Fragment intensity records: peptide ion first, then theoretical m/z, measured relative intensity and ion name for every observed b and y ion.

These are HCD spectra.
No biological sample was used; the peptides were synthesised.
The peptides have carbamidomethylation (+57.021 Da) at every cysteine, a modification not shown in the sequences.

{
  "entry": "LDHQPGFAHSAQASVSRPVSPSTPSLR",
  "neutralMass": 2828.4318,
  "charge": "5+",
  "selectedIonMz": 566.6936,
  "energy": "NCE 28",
  "x": [175.119, 236.648, 287.171, 366.177, 375.235, 379.214, 430.539, 472.288, 483.229, 494.236, 502.241, 545.262, 545.757, 573.336, 581.275, 597.296, 642.357, 645.305, 660.367, 662.670, 680.823, 691.680, 691.891, 724.339, 735.407, 753.042, 770.926],
  "I": [6, 45, 4, 10, 15, 8, 6, 100, 4, 17, 6, 4, 6, 17, 10, 5, 23, 19, 9, 11, 21, 50, 18, 8, 16, 15, 4],
  "assignment": ["y1", "y4^2+", "y5^2+", "b3", "y3", "y7^2+", "b12^3+", "y4", "b14^3+", "b4", "b9^2+", "b16^3+", "b10^2+", "y5", "b11^2+", "b17^3+", "y12^2+", "b12^2+", "y6", "b19^3+", "b13^2+", "b20^3+", "y13^2+", "b14^2+", "y14^2+", "b22^3+", "y15^2+"]
}

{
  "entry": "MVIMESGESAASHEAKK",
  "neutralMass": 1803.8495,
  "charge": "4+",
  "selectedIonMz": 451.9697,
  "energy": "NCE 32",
  "x": [147.113, 231.116, 344.200, 346.245, 350.193, 385.711, 421.230, 464.746, 475.241, 529.267, 557.778, 601.294, 604.283, 612.346, 699.378, 770.416, 841.453, 928.485],
  "I": [76, 69, 58, 10, 10, 38, 36, 100, 9, 10, 38, 26, 7, 9, 33, 35, 18, 9],
  "assignment": ["y1", "b2", "b3", "y3", "y6^2+", "y7^2+", "y8^2+", "y9^2+", "b4", "y10^2+", "y11^2+", "y12^2+", "b5", "y5", "y6", "y7", "y8", "y9"]
}

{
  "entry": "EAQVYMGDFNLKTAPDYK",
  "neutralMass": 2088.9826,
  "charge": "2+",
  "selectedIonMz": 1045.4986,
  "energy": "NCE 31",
  "x": [147.113, 201.087, 310.176, 329.146, 425.203, 428.214, 522.256, 591.277, 593.293, 598.819, 684.843, 694.341, 722.318, 750.364, 822.436, 831.895, 881.429, 935.520, 945.459, 1041.435, 1049.563, 1196.631, 1268.562, 1311.658, 1368.679, 1497.704, 1499.720, 1568.741, 1662.783, 1761.852, 1780.821],
  "I": [12, 5, 59, 100, 4, 37, 67, 16, 22, 2, 3, 29, 6, 7, 24, 18, 6, 11, 3, 2, 9, 19, 3, 10, 50, 4, 37, 6, 39, 7, 4],
  "assignment": ["y1", "b2", "y2", "b3", "y3", "b4", "y4", "b5", "y5", "y10^2+", "y12^2+", "y6", "b6", "y13^2+", "y7", "y14^2+", "y15^2+", "y8", "y16^2+", "b9", "y9", "y10", "b11", "y11", "y12", "b13", "y13", "b14", "y14", "y15", "b16"]
}

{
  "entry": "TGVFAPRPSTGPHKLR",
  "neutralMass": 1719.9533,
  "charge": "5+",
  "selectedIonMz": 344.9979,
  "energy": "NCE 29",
  "x": [159.076, 175.119, 208.653, 217.475, 236.482, 258.145, 277.182, 288.203, 325.708, 331.526, 354.219, 365.206, 383.560, 404.743, 405.213, 415.911, 416.298, 439.590, 448.259, 488.613, 496.785, 553.357, 574.836, 623.362, 650.410, 658.881, 707.431, 808.479, 810.460, 895.511, 992.564],
  "I": [10, 9, 1, 1, 1, 30, 7, 8, 9, 1, 7, 1, 3, 3, 7, 100, 17, 6, 2, 2, 5, 10, 1, 2, 2, 1, 1, 1, 1, 1, 1],
  "assignment": ["b2", "y1", "y3^2+", "y5^3+", "y6^3+", "b3", "y4^2+", "y2", "y5^2+", "y9^3+", "y6^2+", "b7^2+", "y10^3+", "y7^2+", "b4", "y11^3+", "y3", "y12^3+", "y8^2+", "y13^3+", "y9^2+", "y4", "y10^2+", "y11^2+", "y5", "y12^2+", "y6", "y7", "y15^2+", "y8", "y9"]
}

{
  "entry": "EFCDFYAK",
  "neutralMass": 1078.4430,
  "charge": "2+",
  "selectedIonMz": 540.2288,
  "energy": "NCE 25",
  "x": [147.113, 218.150, 277.118, 381.213, 402.173, 437.149, 475.707, 528.282, 552.176, 643.309, 699.244, 803.339, 862.308, 933.345, 950.408],
  "I": [33, 53, 12, 50, 94, 2, 17, 44, 1, 100, 1, 92, 1, 1, 3],
  "assignment": ["y1", "y2", "b2", "y3", "y6^2+", "b3", "y7^2+", "y4", "b4", "y5", "b5", "y6", "b6", "b7", "y7"]
}

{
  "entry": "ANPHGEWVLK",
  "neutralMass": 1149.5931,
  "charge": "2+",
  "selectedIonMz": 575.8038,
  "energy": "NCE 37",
  "x": [147.113, 186.087, 260.197, 359.265, 420.199, 434.737, 477.220, 483.264, 545.345, 606.263, 674.387, 731.409, 792.342, 868.468, 891.411, 965.520],
  "I": [100, 45, 71, 17, 11, 92, 4, 23, 19, 25, 3, 76, 23, 31, 12, 20],
  "assignment": ["y1", "b2", "y2", "y3", "b4", "y7^2+", "b5", "y8^2+", "y4", "b6", "y5", "y6", "b7", "y7", "b8", "y8"]
}

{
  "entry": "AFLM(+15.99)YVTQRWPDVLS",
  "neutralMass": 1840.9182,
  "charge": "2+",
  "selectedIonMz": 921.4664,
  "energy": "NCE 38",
  "x": [219.113, 219.134, 332.197, 479.232, 530.282, 642.296, 716.361, 872.462, 1000.521, 1101.569, 1126.571, 1200.637, 1363.700, 1524.730],
  "I": [100, 11, 67, 20, 11, 5, 9, 20, 14, 61, 15, 38, 33, 4],
  "assignment": ["b2", "y2", "b3", "b4", "y5", "b5", "y6", "y7", "y8", "y9", "b9", "y10", "y11", "b12"]
}

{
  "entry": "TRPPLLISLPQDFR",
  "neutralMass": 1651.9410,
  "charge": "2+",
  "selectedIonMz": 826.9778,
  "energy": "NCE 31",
  "x": [175.119, 258.156, 322.187, 437.214, 565.346, 649.877, 662.326, 678.430, 698.403, 739.922, 775.410, 776.454, 791.514, 862.442, 878.546, 975.526, 991.630, 1088.610, 1201.694, 1216.741, 1298.747, 1331.768, 1395.799, 1478.837],
  "I": [7, 24, 100, 1, 1, 1, 5, 2, 23, 1, 2, 1, 2, 5, 2, 3, 10, 3, 1, 2, 3, 66, 37, 2],
  "assignment": ["y1", "b2", "y2", "y3", "b5", "y11^2+", "y5", "b6", "y12^2+", "b13^2+", "y6", "y13^2+", "b7", "y7", "b8", "y8", "b9", "y9", "y10", "b11", "y11", "b12", "y12", "b13"]
}

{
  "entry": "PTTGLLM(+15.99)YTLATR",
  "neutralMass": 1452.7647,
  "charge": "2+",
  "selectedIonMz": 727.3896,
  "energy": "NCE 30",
  "x": [175.119, 199.108, 276.167, 300.155, 347.204, 357.177, 436.221, 460.288, 470.261, 492.763, 549.305, 561.336, 577.816, 583.345, 628.339, 678.863, 724.399, 730.380, 871.434, 984.518, 994.491, 1097.602, 1107.575, 1154.624, 1178.613, 1255.672, 1356.719],
  "I": [13, 47, 15, 10, 27, 31, 1, 23, 36, 12, 5, 40, 5, 19, 28, 8, 85, 8, 95, 100, 2, 25, 2, 56, 2, 70, 30],
  "assignment": ["y1", "b2", "y2", "b3", "y3", "b4", "y7^2+", "y4", "b5", "y8^2+", "y9^2+", "y5", "y10^2+", "b6", "y11^2+", "y12^2+", "y6", "b7", "y7", "y8", "b9", "y9", "b10", "y10", "b11", "y11", "y12"]
}